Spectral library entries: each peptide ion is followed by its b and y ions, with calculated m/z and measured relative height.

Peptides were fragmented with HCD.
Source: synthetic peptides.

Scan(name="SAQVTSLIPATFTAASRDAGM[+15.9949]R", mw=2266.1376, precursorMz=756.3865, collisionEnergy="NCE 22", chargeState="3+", x=[159.08,175.12,287.14,386.20,487.25,574.28,687.37,734.35,790.90,800.45,847.44,890.95,941.48,991.01], h=[4,3,27,20,8,2,5,55,41,6,27,48,100,33], annotation=["b2","y1","b3","b4","b5","b6","b7","y14^2","y15^2","b8","y16^2","y17^2","y18^2","y19^2"])

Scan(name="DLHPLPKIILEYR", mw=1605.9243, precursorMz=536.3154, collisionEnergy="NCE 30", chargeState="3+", x=[175.12,229.12,288.66,290.66,337.19,338.18,347.20,366.18,401.23,403.74,457.78,463.23,467.22,467.79,514.32,516.32,570.86,572.86,576.31,580.31,621.38,635.38,673.37,689.91,693.39,801.46,806.48,914.55,934.57,1027.63,1031.62,1144.71,1241.76], h=[6,2,1,2,1,38,5,73,5,3,20,4,33,4,9,64,1,7,42,100,74,1,7,13,96,27,34,6,5,1,26,2,1], annotation=["y1","b2","b5^2","y4^2","b6^2","y2","y5^2","b3","b7^2","y6^2","b8^2","b4","y3","y7^2","b9^2","y8^2","b10^2","y9^2","b5","y4","y10^2","b11^2","b6","y11^2","y5","b7","y6","b8","y7","b9","y8","y9","y10"])

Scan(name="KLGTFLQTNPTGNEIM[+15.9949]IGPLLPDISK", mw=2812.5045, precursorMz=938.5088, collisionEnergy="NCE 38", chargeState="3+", x=[147.11,234.14,242.19,299.21,347.23,394.74,400.26,441.77,462.26,502.28,547.32,550.81,559.31,601.33,629.84,660.41,672.39,686.86,751.39,785.48,788.47,881.45,882.53,889.51,939.55,1003.56,1052.64,1100.61,1199.67,1201.66,1258.68,1312.75,1372.72,1501.76,1614.85], h=[4,19,2,2,16,1,2,2,7,2,5,1,100,1,1,9,15,1,8,2,6,1,14,4,21,17,7,1,3,3,2,1,2,3,1], annotation=["y1","y2","b2","b3","y3","b7^2","b4","y8^2","y4","b9^2","b5","b10^2","y5","b11^2","b12^2","b6","y6","b13^2","b14^2","y7","b7","b16^2","y8","b8","y9","b9","y10","b10","y11","b11","b12","y12","b13","b14","b15"])

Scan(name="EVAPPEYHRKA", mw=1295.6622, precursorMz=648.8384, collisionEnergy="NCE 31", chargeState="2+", x=[229.12,300.16,450.74,499.26,511.31,534.78,674.37,900.47,997.52,1068.56], h=[12,4,19,100,5,17,7,25,35,7], annotation=["b2","b3","y7^2","y8^2","y4","y9^2","y5","y7","y8","y9"])

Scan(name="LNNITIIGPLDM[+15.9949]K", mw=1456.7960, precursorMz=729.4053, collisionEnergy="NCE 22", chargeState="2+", x=[147.11,228.13,294.15,342.18,409.18,455.26,502.28,522.26,556.31,615.84,619.31,669.39,672.86,676.33,782.48,789.42,839.50,902.50,1003.55,1049.64,1116.63,1164.66,1230.68,1311.70], h=[2,22,11,43,8,35,1,2,12,4,22,23,2,100,18,64,6,25,95,2,10,3,12,1], annotation=["y1","b2","y2","b3","y3","b4","y9^2","y4","b5","y11^2","y5","b6","y12^2","y6","b7","y7","b8","y8","y9","b10","y10","b11","y11","b12"])